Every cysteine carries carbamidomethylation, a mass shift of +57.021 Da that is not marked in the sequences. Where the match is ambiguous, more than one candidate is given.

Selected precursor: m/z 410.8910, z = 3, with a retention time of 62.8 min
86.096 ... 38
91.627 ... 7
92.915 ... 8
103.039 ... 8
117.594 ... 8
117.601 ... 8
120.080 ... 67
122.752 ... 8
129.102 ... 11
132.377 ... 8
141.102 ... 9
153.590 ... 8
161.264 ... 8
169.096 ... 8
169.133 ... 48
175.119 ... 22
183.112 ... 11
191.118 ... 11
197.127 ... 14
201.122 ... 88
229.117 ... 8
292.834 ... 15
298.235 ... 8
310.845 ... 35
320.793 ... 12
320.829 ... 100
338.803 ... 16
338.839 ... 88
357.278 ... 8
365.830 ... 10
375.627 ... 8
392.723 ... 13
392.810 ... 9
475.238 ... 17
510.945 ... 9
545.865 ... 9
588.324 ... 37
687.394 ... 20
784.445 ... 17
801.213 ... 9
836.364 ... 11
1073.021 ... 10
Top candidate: DLFAPVLYHR [confident, 99%]
Molecular formula: C59H87N15O14 | Calculated mass: 1229.6557 Da | Error: -3.7 ppm | Matched intensity: 38% | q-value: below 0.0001 | Organism: Nitrospira moscoviensis | Measured neutral mass: 1229.651 Da
Peak assignments:
Imm-L/I: 86.10
Imm-F: 120.08
y1+: 175.12
a2+: 201.12
b2+: 229.12
y6++: 392.72
y3+: 475.24
y4+: 588.32
y5+: 687.39
y6+: 784.45

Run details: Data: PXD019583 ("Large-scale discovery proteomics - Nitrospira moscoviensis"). The biological material was derived from Nitrospira moscoviensis. Experimental condition: run type: fraction series; strain: M-1; genome: NZ_CP011801.1; material: cells; medium: NOB mineral salts medium with nitrite; setting: membrane bioreactor, steady state; extract: soluble protein fraction, high pH reversed-phase fractionated; fraction: high pH fraction 8. enzyme=trypsin. Instrument: Q Exactive.